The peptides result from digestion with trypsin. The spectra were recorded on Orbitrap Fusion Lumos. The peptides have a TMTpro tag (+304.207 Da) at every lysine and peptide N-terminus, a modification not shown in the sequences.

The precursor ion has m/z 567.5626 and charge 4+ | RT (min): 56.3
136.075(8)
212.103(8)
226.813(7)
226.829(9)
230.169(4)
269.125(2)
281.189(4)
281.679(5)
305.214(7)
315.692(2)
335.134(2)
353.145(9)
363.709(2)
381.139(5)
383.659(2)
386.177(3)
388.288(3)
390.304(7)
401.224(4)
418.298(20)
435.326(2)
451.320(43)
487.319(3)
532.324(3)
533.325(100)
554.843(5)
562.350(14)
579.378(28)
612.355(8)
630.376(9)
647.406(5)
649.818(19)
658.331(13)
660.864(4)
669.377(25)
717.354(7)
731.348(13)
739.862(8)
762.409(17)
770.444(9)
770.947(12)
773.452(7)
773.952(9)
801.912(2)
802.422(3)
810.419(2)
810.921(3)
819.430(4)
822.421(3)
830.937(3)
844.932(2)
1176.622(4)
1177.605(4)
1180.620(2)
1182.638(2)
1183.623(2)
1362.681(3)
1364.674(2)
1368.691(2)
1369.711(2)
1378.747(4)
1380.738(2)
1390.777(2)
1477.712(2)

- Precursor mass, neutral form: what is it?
  Neutral mass: 2266.221 Da; formula: (m/z − 1.00728) × 4.

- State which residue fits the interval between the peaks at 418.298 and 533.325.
  That is a gap of 115.027, so it matches aspartate (D) (residue mass 115.027).

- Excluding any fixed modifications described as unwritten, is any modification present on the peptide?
  No, nothing to report.

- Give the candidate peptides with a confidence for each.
  IDPNGENDRYPLQK (prob. 0.99)

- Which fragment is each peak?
  451.320: y1; 579.378: y2; 554.843: y6^2+; 612.355: y7^2+; 669.377: y8^2+; 762.409: y10^2+; 819.430: y11^2+; 418.298: b1; 533.325: b2; 630.376: b3; 658.331: b9^2+; 739.862: b10^2+; 844.932: b12^2+; 562.350: y2-NH3; 281.679: y2-NH3^2+; 660.864: y8-NH3^2+; 810.419: y11-H2O^2+; 810.921: y11-NH3^2+; 649.818: b9-NH3^2+; 731.348: b10-NH3^2+; 390.304: a1; 212.103: int PN; 269.125: int PNG; 386.177: int NDR; 136.075: immonium Y; 305.214: intact tag

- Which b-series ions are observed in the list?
  b1, b2, b3, b9, b10 and b12.

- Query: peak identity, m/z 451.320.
  The ion y1 accounts for m/z 451.320: the last residue (K), charge 1+.

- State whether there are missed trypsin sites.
  1 left uncut: after R9.